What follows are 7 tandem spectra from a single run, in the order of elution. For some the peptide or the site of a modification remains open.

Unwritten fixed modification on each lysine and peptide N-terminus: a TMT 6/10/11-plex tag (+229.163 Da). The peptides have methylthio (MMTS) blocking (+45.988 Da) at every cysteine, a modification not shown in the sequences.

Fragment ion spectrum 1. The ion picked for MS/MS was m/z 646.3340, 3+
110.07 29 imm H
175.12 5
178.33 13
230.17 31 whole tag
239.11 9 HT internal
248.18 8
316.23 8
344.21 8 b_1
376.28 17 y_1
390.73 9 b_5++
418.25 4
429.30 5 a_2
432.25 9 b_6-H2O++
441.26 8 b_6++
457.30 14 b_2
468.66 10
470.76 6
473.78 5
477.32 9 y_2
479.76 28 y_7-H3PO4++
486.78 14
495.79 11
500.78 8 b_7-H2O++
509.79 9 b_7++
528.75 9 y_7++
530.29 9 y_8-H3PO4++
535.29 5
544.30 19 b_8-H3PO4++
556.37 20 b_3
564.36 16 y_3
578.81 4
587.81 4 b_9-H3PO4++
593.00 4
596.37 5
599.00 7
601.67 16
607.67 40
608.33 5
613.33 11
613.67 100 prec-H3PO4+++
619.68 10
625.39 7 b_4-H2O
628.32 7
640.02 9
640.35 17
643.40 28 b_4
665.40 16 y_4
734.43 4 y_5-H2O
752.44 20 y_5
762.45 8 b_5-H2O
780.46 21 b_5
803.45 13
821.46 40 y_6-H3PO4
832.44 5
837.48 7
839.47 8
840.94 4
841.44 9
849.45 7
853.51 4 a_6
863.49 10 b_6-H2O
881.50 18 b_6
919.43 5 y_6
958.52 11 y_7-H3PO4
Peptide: NLVSHTHS(ph)STSTK (good, 95%); alternatively NLVSHTHSS(ph)TSTK (speculative, 5%)
These differ only in where the modification sits.
Cleavages seen: 12 of 12
From protein: Perilipin-4 (Plin4, O88492)
Taxon: Mus musculus

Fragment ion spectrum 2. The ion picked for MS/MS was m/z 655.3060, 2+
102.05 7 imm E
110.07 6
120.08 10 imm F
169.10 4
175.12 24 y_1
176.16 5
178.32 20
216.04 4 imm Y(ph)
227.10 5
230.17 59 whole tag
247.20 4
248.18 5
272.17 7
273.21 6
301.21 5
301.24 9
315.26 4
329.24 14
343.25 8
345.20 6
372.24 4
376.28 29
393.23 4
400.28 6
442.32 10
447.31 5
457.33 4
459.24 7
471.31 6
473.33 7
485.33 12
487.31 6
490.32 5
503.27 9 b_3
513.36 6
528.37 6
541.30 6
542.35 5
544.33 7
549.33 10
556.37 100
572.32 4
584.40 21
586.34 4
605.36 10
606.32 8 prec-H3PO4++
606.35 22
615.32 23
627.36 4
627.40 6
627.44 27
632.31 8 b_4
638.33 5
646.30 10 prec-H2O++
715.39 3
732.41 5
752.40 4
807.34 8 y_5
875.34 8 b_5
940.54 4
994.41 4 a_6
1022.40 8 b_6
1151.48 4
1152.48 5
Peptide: GTDEY(ph)FIR (good, 90%)
Cleavages seen: 5 of 7
From protein: Acetylcholine receptor subunit beta (Chrnb1, P09690)
Taxon: Mus musculus

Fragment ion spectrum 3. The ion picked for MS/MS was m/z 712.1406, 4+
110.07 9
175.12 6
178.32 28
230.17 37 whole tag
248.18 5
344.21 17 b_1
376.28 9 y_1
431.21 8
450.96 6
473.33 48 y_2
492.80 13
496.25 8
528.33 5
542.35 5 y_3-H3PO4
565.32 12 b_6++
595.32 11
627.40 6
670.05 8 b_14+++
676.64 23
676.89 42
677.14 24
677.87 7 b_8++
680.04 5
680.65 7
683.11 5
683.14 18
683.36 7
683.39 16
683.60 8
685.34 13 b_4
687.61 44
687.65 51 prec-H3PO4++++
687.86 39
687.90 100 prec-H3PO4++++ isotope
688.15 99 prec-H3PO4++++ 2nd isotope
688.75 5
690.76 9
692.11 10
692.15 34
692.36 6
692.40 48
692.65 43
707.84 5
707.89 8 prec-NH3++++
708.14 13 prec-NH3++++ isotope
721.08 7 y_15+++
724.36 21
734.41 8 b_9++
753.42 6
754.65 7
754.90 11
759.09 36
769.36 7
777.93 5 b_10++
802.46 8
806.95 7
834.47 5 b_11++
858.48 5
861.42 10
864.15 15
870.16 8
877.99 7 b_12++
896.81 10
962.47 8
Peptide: NPEDKSPQLSLSPRPTS(ph)PK (good, 90%)
Cleavages seen: 11 of 18
From protein: Protein Wiz (Wiz, O88286)
Taxon: Mus musculus

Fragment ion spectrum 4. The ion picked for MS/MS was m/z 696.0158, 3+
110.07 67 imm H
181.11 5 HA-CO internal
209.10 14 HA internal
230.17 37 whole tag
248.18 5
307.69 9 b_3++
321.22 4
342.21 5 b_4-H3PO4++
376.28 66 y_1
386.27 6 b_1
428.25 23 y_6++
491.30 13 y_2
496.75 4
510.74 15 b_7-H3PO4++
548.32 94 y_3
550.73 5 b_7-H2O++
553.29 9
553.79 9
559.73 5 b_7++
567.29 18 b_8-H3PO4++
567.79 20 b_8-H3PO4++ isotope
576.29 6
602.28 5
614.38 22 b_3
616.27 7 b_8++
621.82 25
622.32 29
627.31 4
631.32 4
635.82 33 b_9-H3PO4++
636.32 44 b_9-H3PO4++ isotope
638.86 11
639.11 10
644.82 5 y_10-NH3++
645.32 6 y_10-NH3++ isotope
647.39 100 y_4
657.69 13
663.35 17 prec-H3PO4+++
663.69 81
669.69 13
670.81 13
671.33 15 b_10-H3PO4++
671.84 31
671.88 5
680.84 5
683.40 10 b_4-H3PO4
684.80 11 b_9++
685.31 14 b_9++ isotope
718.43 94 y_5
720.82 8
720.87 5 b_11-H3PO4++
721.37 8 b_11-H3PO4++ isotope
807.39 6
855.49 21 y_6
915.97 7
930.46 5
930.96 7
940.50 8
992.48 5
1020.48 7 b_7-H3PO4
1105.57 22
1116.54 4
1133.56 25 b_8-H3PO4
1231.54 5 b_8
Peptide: RLDS(ph)STCLHAVGDK (good, 95%)
Cleavages seen: 9 of 13
From protein: Glutamine--fructose-6-phosphate aminotransferase [isomerizing] 2 (Gfpt2, Q9Z2Z9)
Taxon: Mus musculus

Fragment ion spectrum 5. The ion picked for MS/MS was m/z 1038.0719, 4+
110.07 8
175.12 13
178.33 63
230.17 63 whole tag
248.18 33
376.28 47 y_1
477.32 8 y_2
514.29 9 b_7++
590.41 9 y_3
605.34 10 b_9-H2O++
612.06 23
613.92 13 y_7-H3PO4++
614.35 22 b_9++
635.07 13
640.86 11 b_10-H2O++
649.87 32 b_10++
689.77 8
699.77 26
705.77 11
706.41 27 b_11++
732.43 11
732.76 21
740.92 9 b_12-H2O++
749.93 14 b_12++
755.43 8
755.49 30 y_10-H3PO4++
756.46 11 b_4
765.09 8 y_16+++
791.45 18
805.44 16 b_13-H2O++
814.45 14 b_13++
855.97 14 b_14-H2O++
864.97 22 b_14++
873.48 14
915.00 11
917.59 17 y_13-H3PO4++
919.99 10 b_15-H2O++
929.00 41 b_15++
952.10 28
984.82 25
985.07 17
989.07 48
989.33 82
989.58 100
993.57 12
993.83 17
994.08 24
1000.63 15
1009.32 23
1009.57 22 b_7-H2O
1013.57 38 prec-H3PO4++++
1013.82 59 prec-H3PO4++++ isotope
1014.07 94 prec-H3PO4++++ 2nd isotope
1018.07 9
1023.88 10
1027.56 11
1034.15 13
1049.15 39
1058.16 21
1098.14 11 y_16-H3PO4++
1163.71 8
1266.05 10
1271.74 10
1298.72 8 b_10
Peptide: RLQESPSLSALSETQPPS(ph)PARPSVPKLS(ph)ITK (fair, 80%)

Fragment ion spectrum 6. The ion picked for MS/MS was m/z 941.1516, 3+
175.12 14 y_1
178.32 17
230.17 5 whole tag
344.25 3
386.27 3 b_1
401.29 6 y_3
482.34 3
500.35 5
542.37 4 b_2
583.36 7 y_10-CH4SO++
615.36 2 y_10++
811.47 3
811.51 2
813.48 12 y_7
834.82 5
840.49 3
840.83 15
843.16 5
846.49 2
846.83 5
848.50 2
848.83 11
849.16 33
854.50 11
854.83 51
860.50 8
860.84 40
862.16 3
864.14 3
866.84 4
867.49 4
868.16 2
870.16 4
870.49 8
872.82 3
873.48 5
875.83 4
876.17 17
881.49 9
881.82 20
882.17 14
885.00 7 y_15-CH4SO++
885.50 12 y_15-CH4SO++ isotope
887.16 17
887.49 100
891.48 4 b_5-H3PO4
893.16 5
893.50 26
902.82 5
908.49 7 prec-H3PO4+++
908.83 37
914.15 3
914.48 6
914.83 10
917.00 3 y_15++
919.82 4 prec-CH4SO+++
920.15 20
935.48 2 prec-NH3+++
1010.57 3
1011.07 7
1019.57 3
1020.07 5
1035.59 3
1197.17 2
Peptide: RRS(ph)LS(ph)PTYIELM(ox)RPVSELIR (tentative, 45%); alternatively RRS(ph)LSPTY(ph)IELM(ox)RPVSELIR (speculative, 15%); alternatively RRS(ph)LSPT(ph)YIELM(ox)RPVSELIR (speculative, 10%); alternatively RRSLS(ph)PTY(ph)IELM(ox)RPVSELIR (speculative, 10%)
These differ only in where the modification sits.

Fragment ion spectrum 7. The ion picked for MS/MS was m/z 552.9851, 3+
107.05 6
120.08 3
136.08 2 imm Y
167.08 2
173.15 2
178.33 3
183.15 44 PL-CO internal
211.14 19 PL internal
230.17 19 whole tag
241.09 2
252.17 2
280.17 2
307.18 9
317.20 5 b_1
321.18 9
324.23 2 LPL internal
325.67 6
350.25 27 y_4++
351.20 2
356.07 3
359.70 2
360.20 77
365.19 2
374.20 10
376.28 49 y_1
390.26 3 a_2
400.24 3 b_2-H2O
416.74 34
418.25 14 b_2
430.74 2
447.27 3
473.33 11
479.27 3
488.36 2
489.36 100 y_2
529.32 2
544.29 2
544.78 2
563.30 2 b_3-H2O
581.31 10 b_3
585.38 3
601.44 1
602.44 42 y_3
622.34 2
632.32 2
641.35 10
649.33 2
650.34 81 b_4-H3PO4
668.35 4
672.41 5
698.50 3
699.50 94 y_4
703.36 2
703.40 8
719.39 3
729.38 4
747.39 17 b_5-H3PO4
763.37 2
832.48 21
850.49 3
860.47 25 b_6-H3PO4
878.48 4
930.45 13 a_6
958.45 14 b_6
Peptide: STYS(ph)PLPLLK (firm, 99%)
Cleavages seen: 7 of 9
From protein: Cardiac-enriched FHL2-interacting protein (CEFIP, D3Z1D3)
Taxon: Mus musculus

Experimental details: Taxon: Mus musculus. Sample details: strain: C57BL/6J; material: quadriceps muscle; extract: TiO2 phosphopeptide enrichment (acetyl-lysine flow-through); sex: male; mixed groups: young, aged, aged + Corylin, pooled reference. The peptides result from digestion with trypsin. Data were collected on Orbitrap Fusion Lumos.